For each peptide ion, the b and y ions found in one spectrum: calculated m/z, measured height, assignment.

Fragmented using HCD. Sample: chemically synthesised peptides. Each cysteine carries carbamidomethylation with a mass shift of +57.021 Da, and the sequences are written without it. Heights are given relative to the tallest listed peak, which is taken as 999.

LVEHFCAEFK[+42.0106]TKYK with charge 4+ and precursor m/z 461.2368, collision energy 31
[147.113,500] <y1>
[213.160,200] <b2>
[240.134,20] <b4^2>
[270.163,70] <y4^2>
[310.176,559] <y2>
[355.216,150] <y5^2>
[428.750,450] <y6^2>
[438.271,220] <y3>
[455.229,20] <y10^3>
[479.261,70] <b4>
[493.271,60] <y7^2>
[500.915,589] <y11^3>
[528.790,140] <y8^2>
[539.319,999] <y4>
[543.929,260] <y12^3>
[576.952,569] <y13^3>
[608.805,350] <y9^2>
[682.339,559] <y10^2>
[709.424,699] <y5>
[750.869,490] <y11^2>
[786.360,20] <b6>
[815.390,100] <y12^2>
[856.493,669] <y6>
[985.535,200] <y7>
[1056.572,190] <y8>
[1216.603,60] <y9>
[1363.672,30] <y10>

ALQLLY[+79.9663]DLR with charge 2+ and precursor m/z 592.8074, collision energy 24
[175.119,80] <y1>
[185.128,260] <b2>
[288.203,120] <y2>
[313.187,619] <b3>
[380.175,260] <y5^2>
[403.230,90] <y3>
[426.271,250] <b4>
[436.717,20] <y6^2>
[500.747,500] <y7^2>
[539.355,90] <b5>
[557.289,90] <y8^2>
[646.260,669] <y4>
[759.344,759] <y5>
[872.428,999] <y6>
[897.412,30] <b7>
[1000.486,100] <y7>
[1010.496,20] <b8>

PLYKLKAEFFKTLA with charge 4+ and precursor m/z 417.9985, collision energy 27
[203.139,130] <y2>
[211.144,929] <b2>
[251.655,50] <b4^2>
[290.179,80] <y5^2>
[304.187,80] <y3>
[308.197,50] <b5^2>
[315.192,60] <b8^3>
[352.203,30] <y9^3>
[364.215,120] <b9^3>
[372.244,190] <b6^2>
[374.207,200] <b3>
[407.763,130] <b7^2>
[413.238,20] <b10^3>
[432.282,999] <y4>
[455.936,40] <b11^3>
[472.284,509] <b8^2>
[486.950,40] <y12^3>
[489.618,659] <b12^3>
[502.302,180] <b4>
[524.645,40] <y13^3>
[527.313,440] <b13^3>
[527.800,30] <y9^2>
[545.818,579] <b9^2>
[579.350,440] <y5>
[584.342,30] <y10^2>
[615.386,140] <b5>
[619.353,350] <b10^2>
[648.390,30] <y11^2>
[683.400,440] <b11^2>
[726.419,50] <y6>
[733.924,220] <b12^2>
[743.481,60] <b6>
[943.561,30] <b8>
[1090.630,60] <b9>
[1237.698,120] <b10>

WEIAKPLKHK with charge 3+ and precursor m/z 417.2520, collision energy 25
[147.113,170] <y1>
[284.172,190] <y2>
[311.705,250] <y5^2>
[316.129,360] <b2>
[375.753,90] <y6^2>
[411.271,180] <y7^2>
[412.267,40] <y3>
[429.213,50] <b3>
[467.813,999] <y8^2>
[500.250,20] <b4>
[525.351,60] <y4>
[532.335,979] <y9^2>
[552.322,90] <b9^2>
[622.404,579] <y5>
[750.498,50] <y6>
[821.536,70] <y7>
[966.577,20] <b8>

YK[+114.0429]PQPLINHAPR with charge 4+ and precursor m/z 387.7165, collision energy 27
[136.074,290] <Y immonium>
[175.119,70] <y1>
[203.608,20] <b2^2>
[240.638,80] <y4^2>
[272.172,160] <y2>
[297.659,80] <y5^2>
[306.515,100] <y8^3>
[316.164,20] <b4^2>
[343.209,290] <y3>
[354.201,190] <y6^2>
[381.552,90] <y10^3>
[406.208,260] <b2>
[410.743,210] <y7^2>
[459.269,999] <y8^2>
[480.268,170] <y4>
[503.261,10] <b3>
[523.299,10] <y9^2>
[571.825,40] <y10^2>
[594.311,300] <y5>
[631.320,60] <b4>
[707.395,270] <y6>
[820.479,100] <y7>
[917.532,80] <y8>

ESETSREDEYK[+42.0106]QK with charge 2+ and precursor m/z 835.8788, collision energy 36
[147.113,350] <y1>
[275.171,280] <y2>
[445.277,350] <y3>
[608.340,100] <y4>
[737.383,90] <y5>
[934.375,919] <b8>
[1063.417,999] <b9>
[1226.481,859] <b10>
[1524.645,130] <b12>

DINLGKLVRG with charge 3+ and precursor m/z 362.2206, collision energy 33
[222.650,20] <y4^2>
[229.118,60] <b2>
[232.140,90] <y2>
[286.698,80] <y5^2>
[315.208,190] <y6^2>
[331.209,370] <y3>
[343.161,20] <b3>
[371.750,220] <y7^2>
[428.772,200] <y8^2>
[444.293,659] <y4>
[485.314,10] <y9^2>
[572.388,180] <y5>
[629.409,999] <y6>
[742.493,80] <y7>

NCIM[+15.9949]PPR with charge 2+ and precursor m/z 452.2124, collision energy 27
[175.119,70] <y1>
[258.634,30] <y4^2>
[272.172,40] <y2>
[275.081,529] <b2>
[315.176,40] <y5^2>
[369.224,909] <y3>
[388.165,210] <b3>
[395.191,220] <y6^2>
[516.260,809] <y4>
[535.200,100] <b4>
[629.344,999] <y5>
[789.375,70] <y6>

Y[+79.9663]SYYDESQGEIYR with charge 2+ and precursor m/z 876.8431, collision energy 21
[175.119,140] <y1>
[338.182,420] <y2>
[451.266,370] <y3>
[494.132,270] <b3>
[580.309,70] <y4>
[637.330,559] <y5>
[657.196,340] <b4>
[711.812,559] <y11^2>
[765.389,140] <y6>
[772.223,250] <b5>
[852.421,679] <y7>
[901.265,320] <b6>
[981.464,340] <y8>
[1096.491,999] <y9>
[1173.377,100] <b9>
[1259.554,609] <y10>
[1302.420,100] <b10>
[1415.504,140] <b11>

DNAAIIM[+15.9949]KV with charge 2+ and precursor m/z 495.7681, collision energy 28
[118.086,50] <y1>
[230.077,999] <b2>
[246.181,280] <y2>
[301.114,679] <b3>
[310.196,40] <y5^2>
[372.151,450] <b4>
[381.233,30] <y7^2>
[393.217,360] <y3>
[485.235,120] <b5>
[506.301,749] <y4>
[598.320,20] <b6>
[619.385,709] <y5>
[690.422,589] <y6>
[745.355,20] <b7>
[761.459,380] <y7>

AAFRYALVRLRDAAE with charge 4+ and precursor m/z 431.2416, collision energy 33
[143.081,60] <b2>
[148.060,90] <y1>
[219.098,20] <y2>
[465.262,20] <y8^2>
[478.277,100] <b12^3>
[501.956,30] <b13^3>
[521.804,50] <y9^2>
[527.295,889] <y13^3>
[550.974,999] <y14^3>
[557.322,50] <y10^2>
[609.314,20] <b5>
[638.854,100] <y11^2>
[674.347,20] <y6>

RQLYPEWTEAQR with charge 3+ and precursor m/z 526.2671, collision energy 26
[175.119,50] <y1>
[281.161,80] <b4^2>
[285.167,30] <b2>
[302.656,120] <y5^2>
[303.178,40] <y2>
[329.687,90] <b5^2>
[374.215,290] <y3>
[394.208,40] <b6^2>
[395.696,160] <y6^2>
[398.251,280] <b3>
[487.248,70] <b7^2>
[503.257,529] <y4>
[508.743,300] <y8^2>
[537.772,60] <b8^2>
[561.314,999] <b4>
[590.275,20] <y9^2>
[604.305,879] <y5>
[787.410,909] <b6>
[790.384,490] <y6>
[919.427,80] <y7>
[973.489,140] <b7>
[1016.480,100] <y8>
[1074.537,20] <b8>

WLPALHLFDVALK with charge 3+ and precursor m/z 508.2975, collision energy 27
[147.113,50] <y1>
[260.197,30] <y2>
[300.171,90] <b2>
[430.302,50] <y4>
[471.774,60] <y8^2>
[528.316,60] <y9^2>
[563.835,30] <y10^2>
[612.361,999] <y11^2>
[668.903,90] <y12^2>
[692.398,60] <y6>
[805.482,70] <y7>
[942.541,60] <y8>
[1055.625,10] <y9>